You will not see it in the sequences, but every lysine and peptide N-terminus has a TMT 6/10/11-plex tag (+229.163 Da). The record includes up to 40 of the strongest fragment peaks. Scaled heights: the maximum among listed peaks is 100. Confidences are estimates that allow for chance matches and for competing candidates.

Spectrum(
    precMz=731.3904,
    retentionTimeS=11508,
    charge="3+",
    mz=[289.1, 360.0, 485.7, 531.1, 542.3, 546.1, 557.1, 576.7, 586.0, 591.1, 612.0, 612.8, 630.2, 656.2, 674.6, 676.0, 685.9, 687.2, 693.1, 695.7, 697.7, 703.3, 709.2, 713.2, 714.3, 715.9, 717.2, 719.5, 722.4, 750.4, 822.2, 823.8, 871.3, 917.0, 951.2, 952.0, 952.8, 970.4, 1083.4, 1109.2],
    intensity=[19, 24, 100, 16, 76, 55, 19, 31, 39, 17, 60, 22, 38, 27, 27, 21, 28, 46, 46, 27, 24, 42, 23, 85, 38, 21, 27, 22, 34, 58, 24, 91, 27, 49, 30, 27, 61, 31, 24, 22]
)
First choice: DLVVSQVISAEEFWANR, 0.99
Chemical formula: C96[13C]4H155N24[15N]O30 | Calculated monoisotopic mass: 2191.1476 Da | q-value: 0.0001 | Source protein: General transcription factor IIH subunit 1 (GTF2H1, P32780) | Organism: Homo sapiens | Neutral mass: 2191.149 Da | Stretches of unproven order: D1-V3, S5-Q6, N16-R17
Annotated peaks:
  289.1 y2
  360.0 y3
  542.3 b8^2+
  546.1 y4
  557.1 b3
  576.7 b9-H2O^2+
  586.0 b9^2+
  656.2 b4
  685.9 b11^2+
  693.1 y5
  750.4 b12^2+
  822.2 y6
  823.8 b13^2+
  871.3 b6
  917.0 b14^2+
  951.2 y7
  952.8 b15^2+
  970.4 b7
  1083.4 b8
  1109.2 y9

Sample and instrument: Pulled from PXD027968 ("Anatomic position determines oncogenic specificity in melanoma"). The biological source of the sample is Homo sapiens. Sample conditions: strain: WM3918; material: melanoma cells; genotype: CRKL overexpression; extract: anti-V5 immunoprecipitation; multiplexed groups: V5-tagged CRKL bait (6 replicates) and untagged CRKL control (5 replicates). Digestion: trypsin. Tandem mass spectra were obtained on Orbitrap Fusion Lumos by means of CID fragmentation. Fragment m/z values are accurate only to about 0.5.